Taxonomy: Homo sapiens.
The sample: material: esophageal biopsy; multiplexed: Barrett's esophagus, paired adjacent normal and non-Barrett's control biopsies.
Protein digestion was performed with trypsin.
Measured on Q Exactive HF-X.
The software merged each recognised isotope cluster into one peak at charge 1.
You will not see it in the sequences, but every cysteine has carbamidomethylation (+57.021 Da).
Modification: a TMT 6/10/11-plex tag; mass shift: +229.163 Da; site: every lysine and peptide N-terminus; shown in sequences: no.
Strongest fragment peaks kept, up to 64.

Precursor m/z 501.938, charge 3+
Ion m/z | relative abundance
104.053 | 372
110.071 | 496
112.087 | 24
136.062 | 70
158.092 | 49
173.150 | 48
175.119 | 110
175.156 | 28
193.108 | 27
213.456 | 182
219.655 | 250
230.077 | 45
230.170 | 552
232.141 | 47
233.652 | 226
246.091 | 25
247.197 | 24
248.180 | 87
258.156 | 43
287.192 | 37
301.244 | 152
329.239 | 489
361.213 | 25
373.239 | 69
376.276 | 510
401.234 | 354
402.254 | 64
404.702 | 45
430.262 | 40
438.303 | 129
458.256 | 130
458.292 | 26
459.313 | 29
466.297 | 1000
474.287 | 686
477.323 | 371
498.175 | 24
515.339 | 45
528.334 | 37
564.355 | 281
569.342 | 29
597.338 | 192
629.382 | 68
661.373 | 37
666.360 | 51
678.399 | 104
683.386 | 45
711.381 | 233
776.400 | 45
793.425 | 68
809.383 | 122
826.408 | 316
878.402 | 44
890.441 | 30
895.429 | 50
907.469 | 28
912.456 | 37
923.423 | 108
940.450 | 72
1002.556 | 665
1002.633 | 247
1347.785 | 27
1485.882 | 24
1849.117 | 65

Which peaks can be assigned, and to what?
376.276 [y1 +K]; 477.323 [y2 +T]; 564.355 [y3 +S]; 678.399 [y4 +N]; 793.425 [y5 +D]; 907.469 [y6 +N]; 329.239 [b1 +V]; 466.297 [b2 +H]; 233.652 [b2++]; 597.338 [b3 +M]; 711.381 [b4 +N]; 826.408 [b5 +D]; 940.450 [b6 +N]; 459.313 [y2-H2O]; 661.373 [y4-NH3]; 776.400 [y5-NH3]; 890.441 [y6-NH3]; 809.383 [b5-NH3]; 404.702 [b5-H2O++]; 923.423 [b6-NH3]; 301.244 [a1]; 438.303 [a2]; 569.342 [a3]; 683.386 [a4]; 912.456 [a6]; 230.077 [ND internal]; 246.091 [MN internal]; 498.175 [HMND internal]; 104.053 [imm M]; 110.071 [imm H]; 230.170 [tag ion]

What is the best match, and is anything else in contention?
VHMNDNSTK, firm, 99%